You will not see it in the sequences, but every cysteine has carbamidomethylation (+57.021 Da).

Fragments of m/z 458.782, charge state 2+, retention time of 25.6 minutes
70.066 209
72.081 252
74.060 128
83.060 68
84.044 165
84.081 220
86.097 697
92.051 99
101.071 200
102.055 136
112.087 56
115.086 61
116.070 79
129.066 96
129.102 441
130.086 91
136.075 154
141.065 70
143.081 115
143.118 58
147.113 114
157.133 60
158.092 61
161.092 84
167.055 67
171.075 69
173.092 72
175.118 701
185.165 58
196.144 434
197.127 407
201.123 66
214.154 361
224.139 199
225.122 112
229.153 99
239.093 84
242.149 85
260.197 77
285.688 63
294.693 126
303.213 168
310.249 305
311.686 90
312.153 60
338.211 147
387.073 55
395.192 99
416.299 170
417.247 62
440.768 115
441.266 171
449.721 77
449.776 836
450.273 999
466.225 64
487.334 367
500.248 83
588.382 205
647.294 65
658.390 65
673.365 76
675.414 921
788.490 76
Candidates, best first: {"QLSTAIKR": "99%"}
Measured neutral mass: 915.549 Da
Residues the ladder does not order: none
What each peak is:
- 175.12: y1
- 303.21: y2
- 416.30: y3
- 487.33: y4
- 588.38: y5
- 294.69: y5++
- 675.41: y6
- 338.21: y6++
- 788.49: y7
- 242.15: b2
- 158.09: y1-NH3
- 285.69: y5-H2O++
- 658.39: y6-NH3
- 224.14: b2-H2O
- 225.12: b2-NH3
- 312.15: b3-NH3
- 101.07: a1
- 214.15: a2
- 449.78: prec-H2O++
- 450.27: prec-NH3++
- 173.09: internal-TA
- 201.12: internal-LS
- 74.06: imm. T
- 84.04: imm. Q-NH3
- 84.08: imm. K-NH3
- 86.10: imm. L/I
- 112.09: imm. R-NH3

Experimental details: Recorded for this sample: organism: bacterioplankton community (unclassified bacteria); material: seawater, 0.2-3 µm filter fraction (free-living bacteria); setting: coastal North Sea, 1 m depth, spring phytoplankton bloom; time: sampling day 7; time of day: 9 pm (late); fraction: gel slice 20. Proteins were digested with trypsin. Instrument = Q Exactive; fragmentation = HCD.